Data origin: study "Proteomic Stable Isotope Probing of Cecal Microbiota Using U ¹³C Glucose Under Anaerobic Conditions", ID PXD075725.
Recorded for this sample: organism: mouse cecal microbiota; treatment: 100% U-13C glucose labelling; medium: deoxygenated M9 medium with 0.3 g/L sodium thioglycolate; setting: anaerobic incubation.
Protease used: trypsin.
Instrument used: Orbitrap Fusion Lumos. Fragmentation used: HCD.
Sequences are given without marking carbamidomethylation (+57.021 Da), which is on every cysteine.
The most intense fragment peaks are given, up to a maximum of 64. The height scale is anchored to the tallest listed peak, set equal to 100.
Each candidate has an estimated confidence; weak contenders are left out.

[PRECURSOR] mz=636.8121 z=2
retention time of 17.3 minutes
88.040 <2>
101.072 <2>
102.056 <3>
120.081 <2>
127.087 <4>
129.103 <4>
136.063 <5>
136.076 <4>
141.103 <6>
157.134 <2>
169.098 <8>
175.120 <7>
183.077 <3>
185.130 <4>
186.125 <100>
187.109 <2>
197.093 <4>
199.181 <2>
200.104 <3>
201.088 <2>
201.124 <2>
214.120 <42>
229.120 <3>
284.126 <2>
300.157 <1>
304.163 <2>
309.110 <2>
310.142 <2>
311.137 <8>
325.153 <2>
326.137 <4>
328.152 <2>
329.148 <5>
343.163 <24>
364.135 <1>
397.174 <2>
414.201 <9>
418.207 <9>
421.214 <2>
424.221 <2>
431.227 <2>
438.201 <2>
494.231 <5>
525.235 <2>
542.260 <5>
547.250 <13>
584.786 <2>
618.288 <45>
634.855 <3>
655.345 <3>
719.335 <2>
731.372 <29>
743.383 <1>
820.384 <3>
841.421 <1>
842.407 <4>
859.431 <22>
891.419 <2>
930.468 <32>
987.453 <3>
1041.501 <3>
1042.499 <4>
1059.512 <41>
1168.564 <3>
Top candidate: NVEAQIAENER (confident, 99%)
PTMs: none
Molecular formula: C51H85N17O21
Monoisotopic mass: 1271.6106 Da
Error: -0.7 ppm
Backbone bonds with an ion: 9 of 10
Measured neutral mass: 1271.610 Da
Order not shown by the fragments: N1-V2
Marked peaks: 101.072 [immonium Q]; 102.056 [immonium E]; 157.134 [internal-IA-CO]; 175.120 [y1]; 183.077 [internal-EA-H2O]; 185.130 [internal-IA]; 186.125 [a2]; 197.093 [b2-NH3]; 200.104 [internal-AQ]; 201.088 [internal-EA]; 201.124 [internal-VE-CO]; 214.120 [b2]; 229.120 [internal-VE]; 300.157 [internal-VEA]; 304.163 [y2]; 311.137 [internal-EAQ-H2O]; 325.153 [b3-H2O]; 326.137 [b3-NH3]; 329.148 [internal-EAQ]; 343.163 [b3]; 397.174 [b4-NH3]; 414.201 [b4]; 418.207 [y3]; 421.214 [y7-H2O²⁺]; 525.235 [b5-NH3]; 542.260 [b5]; 547.250 [y4]; 618.288 [y5]; 655.345 [b6]; 731.372 [y6]; 841.421 [y7-H2O]; 842.407 [y7-NH3]; 859.431 [y7]; 930.468 [y8]; 1041.501 [y9-H2O]; 1042.499 [y9-H2O+i]; 1059.512 [y9]